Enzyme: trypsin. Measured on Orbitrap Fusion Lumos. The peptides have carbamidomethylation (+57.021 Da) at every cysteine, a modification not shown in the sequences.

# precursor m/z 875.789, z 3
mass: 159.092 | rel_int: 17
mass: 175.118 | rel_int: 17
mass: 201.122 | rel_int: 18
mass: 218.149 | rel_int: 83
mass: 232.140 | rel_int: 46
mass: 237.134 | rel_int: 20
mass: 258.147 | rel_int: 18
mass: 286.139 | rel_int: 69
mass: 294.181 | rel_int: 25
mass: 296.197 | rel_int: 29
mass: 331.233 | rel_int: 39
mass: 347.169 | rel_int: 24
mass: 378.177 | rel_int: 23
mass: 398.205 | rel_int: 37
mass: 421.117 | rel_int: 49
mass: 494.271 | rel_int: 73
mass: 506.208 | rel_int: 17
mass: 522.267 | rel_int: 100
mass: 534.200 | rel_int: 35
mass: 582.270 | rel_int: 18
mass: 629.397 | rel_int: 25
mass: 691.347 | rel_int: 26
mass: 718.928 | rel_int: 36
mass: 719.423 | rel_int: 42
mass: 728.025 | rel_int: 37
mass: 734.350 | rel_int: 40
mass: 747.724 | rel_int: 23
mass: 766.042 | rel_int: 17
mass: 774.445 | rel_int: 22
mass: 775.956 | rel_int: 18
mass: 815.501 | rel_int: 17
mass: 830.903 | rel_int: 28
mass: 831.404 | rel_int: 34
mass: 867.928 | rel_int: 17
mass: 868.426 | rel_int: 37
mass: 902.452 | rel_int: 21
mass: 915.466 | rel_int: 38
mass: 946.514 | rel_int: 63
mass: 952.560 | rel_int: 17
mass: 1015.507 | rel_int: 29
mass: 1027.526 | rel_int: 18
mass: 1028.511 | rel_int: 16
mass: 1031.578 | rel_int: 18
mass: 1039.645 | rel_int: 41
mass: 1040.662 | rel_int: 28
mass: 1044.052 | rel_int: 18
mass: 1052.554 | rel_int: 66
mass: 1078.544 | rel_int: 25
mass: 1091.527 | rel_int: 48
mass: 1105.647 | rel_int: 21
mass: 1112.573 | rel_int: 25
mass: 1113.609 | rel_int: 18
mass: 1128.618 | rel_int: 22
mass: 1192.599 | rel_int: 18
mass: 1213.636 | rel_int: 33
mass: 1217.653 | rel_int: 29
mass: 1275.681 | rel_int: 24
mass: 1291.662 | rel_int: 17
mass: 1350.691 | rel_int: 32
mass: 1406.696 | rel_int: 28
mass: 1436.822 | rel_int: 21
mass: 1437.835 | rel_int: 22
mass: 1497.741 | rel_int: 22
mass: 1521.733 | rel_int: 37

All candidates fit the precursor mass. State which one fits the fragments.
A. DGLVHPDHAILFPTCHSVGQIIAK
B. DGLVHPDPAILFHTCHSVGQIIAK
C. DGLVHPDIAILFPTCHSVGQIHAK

B, DGLVHPDPAILFHTCHSVGQIIAK. For the b and y ions, the match counts are 13 for A, 20 for B and 7 for C.

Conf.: 99%
Fragment ions:
- 201.122: y2-NH3
- 218.149: y2
- 237.134: int. VH
- 258.147: a3
- 286.139: b3
- 331.233: y3
- 494.271: a5
- 522.267: b5
- 629.397: y6
- 734.350: b7
- 815.501: y8
- 831.404: b8
- 902.452: b9
- 946.514: y17++
- 952.560: y9
- 1015.507: b10
- 1044.052: y19-NH3++
- 1052.554: y19++
- 1091.527: b20++
- 1112.573: y10
- 1128.618: b11
- 1213.636: y11
- 1275.681: b12
- 1350.691: y12
- 1497.741: y13